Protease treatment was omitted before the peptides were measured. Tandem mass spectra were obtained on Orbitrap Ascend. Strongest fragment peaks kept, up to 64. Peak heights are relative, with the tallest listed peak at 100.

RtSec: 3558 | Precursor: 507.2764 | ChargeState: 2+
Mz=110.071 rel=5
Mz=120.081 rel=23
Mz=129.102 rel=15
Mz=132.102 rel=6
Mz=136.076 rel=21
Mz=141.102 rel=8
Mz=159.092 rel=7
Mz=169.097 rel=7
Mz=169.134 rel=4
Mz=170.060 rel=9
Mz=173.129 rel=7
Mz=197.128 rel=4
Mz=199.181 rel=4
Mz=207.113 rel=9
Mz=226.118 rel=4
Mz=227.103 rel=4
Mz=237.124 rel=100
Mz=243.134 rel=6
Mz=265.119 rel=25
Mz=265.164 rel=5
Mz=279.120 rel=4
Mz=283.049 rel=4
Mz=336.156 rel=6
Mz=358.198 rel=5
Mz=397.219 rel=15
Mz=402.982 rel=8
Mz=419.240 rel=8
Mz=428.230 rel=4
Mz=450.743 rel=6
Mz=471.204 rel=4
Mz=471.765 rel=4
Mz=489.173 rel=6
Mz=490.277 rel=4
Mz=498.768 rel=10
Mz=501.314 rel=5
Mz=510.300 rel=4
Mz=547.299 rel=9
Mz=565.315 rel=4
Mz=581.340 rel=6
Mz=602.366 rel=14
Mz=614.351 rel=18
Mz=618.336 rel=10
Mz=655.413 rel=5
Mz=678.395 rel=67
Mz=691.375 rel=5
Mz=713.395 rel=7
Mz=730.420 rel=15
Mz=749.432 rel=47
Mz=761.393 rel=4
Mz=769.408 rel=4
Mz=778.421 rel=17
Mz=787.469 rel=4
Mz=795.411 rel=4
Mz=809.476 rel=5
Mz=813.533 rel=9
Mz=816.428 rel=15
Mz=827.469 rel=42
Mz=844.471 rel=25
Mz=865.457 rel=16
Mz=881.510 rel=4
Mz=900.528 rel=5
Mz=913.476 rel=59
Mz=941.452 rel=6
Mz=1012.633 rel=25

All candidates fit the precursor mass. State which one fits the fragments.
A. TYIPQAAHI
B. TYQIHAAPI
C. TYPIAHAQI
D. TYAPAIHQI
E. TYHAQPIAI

Choice D (TYAPAIHQI). The counts of b and y ions that match are 3 for A, 3 for B, 3 for C, 8 for D and 3 for E.

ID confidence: secure
Ion assignments: 132.102 (y1 +I), 397.219 (y3 +HQ), 510.300 (y4 +I), 581.340 (y5 +A), 678.395 (y6 +P), 749.432 (y7 +A), 265.119 (b2 +TY), 336.156 (b3 +A), 243.134 (y2-NH3), 237.124 (a2), 419.240 (int. PAIH), 547.299 (int. PAIHQ), 110.071 (H immonium), 136.076 (Y immonium)